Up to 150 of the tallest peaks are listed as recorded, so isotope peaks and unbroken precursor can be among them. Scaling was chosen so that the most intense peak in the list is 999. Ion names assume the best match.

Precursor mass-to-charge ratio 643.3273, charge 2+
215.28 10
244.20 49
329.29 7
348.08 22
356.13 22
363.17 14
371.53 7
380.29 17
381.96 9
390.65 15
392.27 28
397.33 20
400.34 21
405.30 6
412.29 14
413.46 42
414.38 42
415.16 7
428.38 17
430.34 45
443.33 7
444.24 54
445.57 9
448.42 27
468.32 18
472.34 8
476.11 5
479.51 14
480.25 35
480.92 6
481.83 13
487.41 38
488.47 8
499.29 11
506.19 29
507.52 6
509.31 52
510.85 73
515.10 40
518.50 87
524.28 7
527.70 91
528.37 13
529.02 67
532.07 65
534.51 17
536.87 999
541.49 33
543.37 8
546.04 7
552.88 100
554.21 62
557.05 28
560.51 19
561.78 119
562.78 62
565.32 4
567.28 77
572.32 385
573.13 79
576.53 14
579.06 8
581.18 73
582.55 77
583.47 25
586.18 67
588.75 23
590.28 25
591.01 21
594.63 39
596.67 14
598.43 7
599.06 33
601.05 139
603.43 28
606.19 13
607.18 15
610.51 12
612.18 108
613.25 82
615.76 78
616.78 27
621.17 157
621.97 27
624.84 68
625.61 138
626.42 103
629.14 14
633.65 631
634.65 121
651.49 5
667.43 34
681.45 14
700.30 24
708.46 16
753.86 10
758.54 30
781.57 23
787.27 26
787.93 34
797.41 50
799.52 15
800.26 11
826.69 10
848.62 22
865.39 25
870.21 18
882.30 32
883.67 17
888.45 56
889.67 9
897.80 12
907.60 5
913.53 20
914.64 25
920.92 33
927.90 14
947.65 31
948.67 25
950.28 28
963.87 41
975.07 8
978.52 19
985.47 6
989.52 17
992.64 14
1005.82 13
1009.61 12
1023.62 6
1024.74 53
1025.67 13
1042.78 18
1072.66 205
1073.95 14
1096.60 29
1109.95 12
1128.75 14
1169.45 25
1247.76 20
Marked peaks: 244.20 (y2); 430.34 (y4); 601.05 (y6); 700.30 (y7); 787.27 (y8); 888.45 (y9); 1072.66 (y11); 536.87 (y11(2+)); 572.32 (y12(2+)); 586.18 (b7); 527.70 (y11-H2O(2+))
Best hit: AAAPSTSVNGDAPK
Match confidence: 0.99
Modifications: none | Molecular formula: C53H88N16O21 | Calculated mass: 1284.6310 Da | Precursor mass error: +7.0 ppm | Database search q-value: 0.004 | Protein match: C3H1-type domain-containing protein (M408DRAFT_19456, A0A0C2Y0E0) | Position in protein: 776-789 | Protein's organism: Serendipita vermifera | Observed mass: 1284.640 Da | Order taken from the database: P4-S5, N9-G10, D11-A12, P13-K14

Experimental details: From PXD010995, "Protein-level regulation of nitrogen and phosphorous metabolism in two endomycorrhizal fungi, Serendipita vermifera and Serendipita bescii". The sample is from Serendipita vermifera MAFF 305830. Sample details: method: 2D LC-MS/MS, LTQ Orbitrap. The protein sample was treated with trypsin for digestion. Fragment tolerance: 0.5 m/z.